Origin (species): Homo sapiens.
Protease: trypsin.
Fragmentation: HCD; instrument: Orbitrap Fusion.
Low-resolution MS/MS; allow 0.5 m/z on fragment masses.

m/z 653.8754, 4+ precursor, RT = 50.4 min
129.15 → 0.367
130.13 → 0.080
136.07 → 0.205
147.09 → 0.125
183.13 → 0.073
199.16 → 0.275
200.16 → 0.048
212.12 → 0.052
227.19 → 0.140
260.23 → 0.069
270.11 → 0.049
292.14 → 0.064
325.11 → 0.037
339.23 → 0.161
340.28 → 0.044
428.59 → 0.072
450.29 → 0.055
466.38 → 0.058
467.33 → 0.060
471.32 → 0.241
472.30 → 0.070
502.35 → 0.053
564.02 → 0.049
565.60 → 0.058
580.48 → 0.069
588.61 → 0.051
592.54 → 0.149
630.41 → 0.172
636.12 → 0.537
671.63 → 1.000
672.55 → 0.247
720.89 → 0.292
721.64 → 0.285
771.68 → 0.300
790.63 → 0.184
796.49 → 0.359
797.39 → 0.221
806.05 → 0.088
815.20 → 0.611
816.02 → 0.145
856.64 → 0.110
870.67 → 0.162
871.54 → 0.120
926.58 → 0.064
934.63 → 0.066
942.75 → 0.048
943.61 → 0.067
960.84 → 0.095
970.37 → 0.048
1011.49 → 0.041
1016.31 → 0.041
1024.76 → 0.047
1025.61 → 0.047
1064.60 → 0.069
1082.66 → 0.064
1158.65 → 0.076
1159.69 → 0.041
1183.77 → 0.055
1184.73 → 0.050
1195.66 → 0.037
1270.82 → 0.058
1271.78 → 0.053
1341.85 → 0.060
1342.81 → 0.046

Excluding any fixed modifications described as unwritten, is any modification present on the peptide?
Modifications to report: none.

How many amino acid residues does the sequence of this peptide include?
24 residues.

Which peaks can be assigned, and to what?
147.09 y(1) +K, 260.23 y(2) +I, 471.32 y(4) +PN, 926.58 y(8), 564.02 y(10) 2+ +TV, 1183.77 y(11) +G, 592.54 y(11) 2+, 1270.82 y(12) +S, 636.12 y(12) 2+, 1341.85 y(13) +A, 671.63 y(13) 2+, 720.89 y(14) 2+ +V, 771.68 y(15) 2+ +T, 815.20 y(16) 2+ +S, 960.84 y(18) 2+ +YQ, 1024.76 y(19) 2+ +Q, 796.49 y(22) 3+ +KPL, 227.19 b(2) +II, 565.60 b(5) +KPL, 856.64 b(7) +QY, 129.15 y(1)-H2O, 806.05 y(16)-H2O 2+, 199.16 a(2), 870.67 b(17)-H2O 2+ or y(17)-NH3 2+, 136.07 Y immonium, 472.30 y(4) M+1, 1184.73 y(11) M+1

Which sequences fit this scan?
IIKPLQYQSTVASGTVARVEPNIK
Confidence: confident, 99%

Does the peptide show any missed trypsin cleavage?
Cleavage was missed after R18, for a total of 1.

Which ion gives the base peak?
The peak at m/z 671.63 is y(13) 2+: the last 13 residues (ASGTVARVEPNIK), charge 2+.